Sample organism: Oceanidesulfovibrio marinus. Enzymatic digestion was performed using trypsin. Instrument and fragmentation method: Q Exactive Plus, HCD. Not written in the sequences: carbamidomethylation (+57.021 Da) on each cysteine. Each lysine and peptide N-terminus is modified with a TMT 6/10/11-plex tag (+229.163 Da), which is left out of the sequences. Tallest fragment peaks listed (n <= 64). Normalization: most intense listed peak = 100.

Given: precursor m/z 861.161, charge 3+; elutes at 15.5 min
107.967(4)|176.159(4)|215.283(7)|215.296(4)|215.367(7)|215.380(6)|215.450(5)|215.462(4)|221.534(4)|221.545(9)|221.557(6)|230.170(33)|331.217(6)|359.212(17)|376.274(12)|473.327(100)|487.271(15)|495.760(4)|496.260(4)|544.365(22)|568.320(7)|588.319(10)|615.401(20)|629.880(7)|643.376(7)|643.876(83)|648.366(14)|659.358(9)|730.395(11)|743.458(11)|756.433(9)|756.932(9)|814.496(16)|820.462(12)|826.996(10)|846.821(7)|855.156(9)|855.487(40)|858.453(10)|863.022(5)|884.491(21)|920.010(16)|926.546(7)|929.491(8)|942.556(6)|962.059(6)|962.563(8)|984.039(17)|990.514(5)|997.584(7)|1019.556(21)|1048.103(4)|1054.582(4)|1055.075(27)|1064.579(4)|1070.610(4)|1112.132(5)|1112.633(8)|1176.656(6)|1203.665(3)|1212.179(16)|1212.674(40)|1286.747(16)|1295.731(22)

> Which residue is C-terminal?
The residue is lysine (K).

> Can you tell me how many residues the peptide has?
18 residues long.

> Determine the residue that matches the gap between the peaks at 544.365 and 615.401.
gap=71.036; residue=alanine (A); residue mass=71.037

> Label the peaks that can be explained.
376.274,y1+ +K
473.327,y2+ +P
544.365,y3+ +A
615.401,y4+ +A
743.458,y5+ +Q
814.496,y6+ +A
942.556,y7+ +Q
1070.610,y8+ +Q
1295.731,y10+ +PQ
648.366,y10++
826.996,y11++ +K
926.546,y13++ +QA
962.059,y14++ +A
997.584,y15++ +A
1048.103,y16++ +T
1112.132,y17++ +Q
359.212,b1+ +E
487.271,b2+ +Q
588.319,b3+ +T
659.358,b4+ +A
730.395,b5+ +A
858.453,b6+ +Q
929.491,b7+ +A
1286.747,b8+ +K
643.876,b8++
756.433,b10++ +PQ
820.462,b11++ +Q
884.491,b12++ +Q
920.010,b13++ +A
984.039,b14++ +Q
1019.556,b15++ +A
1055.075,b16++ +A
331.217,a1+
855.156,p-H2O+++
855.487,p-NH3+++
230.170,cleaved tag
756.932,b10++ 13C
962.563,y14++ 13C
1112.633,y17++ 13C

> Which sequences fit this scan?
EQTAAQAKPQQQAQAAPK
Est. probability: 0.99
Not ruled out: none